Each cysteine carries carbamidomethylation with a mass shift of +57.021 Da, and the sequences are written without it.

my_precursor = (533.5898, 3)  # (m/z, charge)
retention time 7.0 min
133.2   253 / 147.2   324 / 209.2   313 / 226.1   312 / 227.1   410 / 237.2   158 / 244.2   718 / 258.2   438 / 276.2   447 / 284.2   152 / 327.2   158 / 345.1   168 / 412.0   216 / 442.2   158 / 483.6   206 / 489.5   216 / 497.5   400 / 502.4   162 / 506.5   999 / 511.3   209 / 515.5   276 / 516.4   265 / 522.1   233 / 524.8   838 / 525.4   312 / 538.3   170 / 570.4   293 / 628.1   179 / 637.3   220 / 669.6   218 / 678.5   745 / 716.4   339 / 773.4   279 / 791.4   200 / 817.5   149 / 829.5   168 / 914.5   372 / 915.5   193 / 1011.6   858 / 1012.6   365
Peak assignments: 506.5 [y9(2+)]; 1011.6 [y9]; 678.5 [y12(2+)]; 244.2 [b2]; 227.1 [b2-17]; 914.5 [y8]; 1012.6 [y9 13C]; 716.4 [y6]; 147.2 [y1]; 226.1 [b2-18]; 570.4 [y10(2+)]; 669.6 [y12-18(2+)]; 915.5 [y8 13C]; 628.1 [y11(2+)]; 345.1 [b3]; 327.2 [b3-18]; 442.2 [b4-18 or b8(2+)]; 284.2 [y2]; 817.5 [y7]
Putative peptide: DQTDKPPTGNFNHK (confidence 99%)
Modified residues: none | Molecular formula: C68H103N21O24 | Calculated monoisotopic mass: 1597.7485 Da | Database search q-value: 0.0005 | Protein match: Leiomodin-3 (LMOD3, Q0VAK6) | Residues: 56-69

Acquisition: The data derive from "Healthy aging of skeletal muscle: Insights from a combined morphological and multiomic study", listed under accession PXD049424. Sample origin: Homo sapiens. The sample: material: skeletal muscle biopsy; clinical group: healthy (no neuromuscular disorder); extract: whole tissue protein lysate, tryptic digest. The proteins had been digested by trypsin. Tandem mass spectra were obtained on Orbitrap Fusion Lumos by means of HCD fragmentation. Fragment masses are of low resolution, good to about 0.5 m/z.